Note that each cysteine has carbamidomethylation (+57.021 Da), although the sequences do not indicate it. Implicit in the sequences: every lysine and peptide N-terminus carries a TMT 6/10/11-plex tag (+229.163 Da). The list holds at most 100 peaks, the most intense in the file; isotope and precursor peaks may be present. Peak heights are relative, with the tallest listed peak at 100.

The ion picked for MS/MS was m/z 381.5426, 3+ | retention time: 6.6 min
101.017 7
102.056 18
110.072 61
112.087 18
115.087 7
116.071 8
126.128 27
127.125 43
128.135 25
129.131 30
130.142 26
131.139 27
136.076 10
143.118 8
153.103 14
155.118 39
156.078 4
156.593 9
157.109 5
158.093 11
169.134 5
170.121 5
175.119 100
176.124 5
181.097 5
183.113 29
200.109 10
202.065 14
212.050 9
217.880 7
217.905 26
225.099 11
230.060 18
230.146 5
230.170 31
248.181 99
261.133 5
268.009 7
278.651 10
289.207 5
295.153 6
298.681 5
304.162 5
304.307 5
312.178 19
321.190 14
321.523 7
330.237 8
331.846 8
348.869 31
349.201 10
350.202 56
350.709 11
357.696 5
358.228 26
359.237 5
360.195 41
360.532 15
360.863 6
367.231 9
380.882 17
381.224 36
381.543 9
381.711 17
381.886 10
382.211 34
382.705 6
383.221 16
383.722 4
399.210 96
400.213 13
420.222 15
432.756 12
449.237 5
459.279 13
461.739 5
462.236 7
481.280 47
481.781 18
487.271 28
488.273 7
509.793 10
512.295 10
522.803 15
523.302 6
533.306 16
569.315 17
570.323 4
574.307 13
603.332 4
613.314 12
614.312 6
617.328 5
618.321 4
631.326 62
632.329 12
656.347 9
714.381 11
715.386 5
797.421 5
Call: QESGISHR (confidence 99%)
Precursor mass error: +1.5 ppm | Bond coverage: 7 of 7 | Protein match: UPF3B, regulator of nonsense mediated mRNA decay (Upf3b, A0A0U1RRP3) | Protein positions: 472-479 | Precursor neutral mass: 1141.606 Da
Peaks accounted for: 175.119 -> y1, 312.178 -> y2, 156.593 -> y2^2, 399.210 -> y3, 200.109 -> y3^2, 512.295 -> y4, 569.315 -> y5, 656.347 -> y6, 358.228 -> b1, 487.271 -> b2, 574.307 -> b3, 631.326 -> b4, 157.109 -> y1-18, 158.093 -> y1-17, 295.153 -> y2-17, 613.314 -> b4-18, 330.237 -> a1, 459.279 -> a2, 603.332 -> a4, 381.543 -> parent^3, 102.056 -> imm. E, 110.072 -> imm. H, 112.087 -> imm. R-17, 230.170 -> cleaved tag, 126.128 -> reporter ion, 127.125 -> reporter ion, 128.135 -> reporter ion, 129.131 -> reporter ion, 130.142 -> reporter ion, 131.139 -> reporter ion, 176.124 -> y1+i, 400.213 -> y3+i, 488.273 -> b2+i, 570.323 -> y5+i, 614.312 -> b4-18+i, 632.329 -> b4+i

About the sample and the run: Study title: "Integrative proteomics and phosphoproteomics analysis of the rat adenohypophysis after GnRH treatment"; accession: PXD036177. Source species: Rattus norvegicus. The sample was digested using trypsin. Setup: Q Exactive HF, HCD.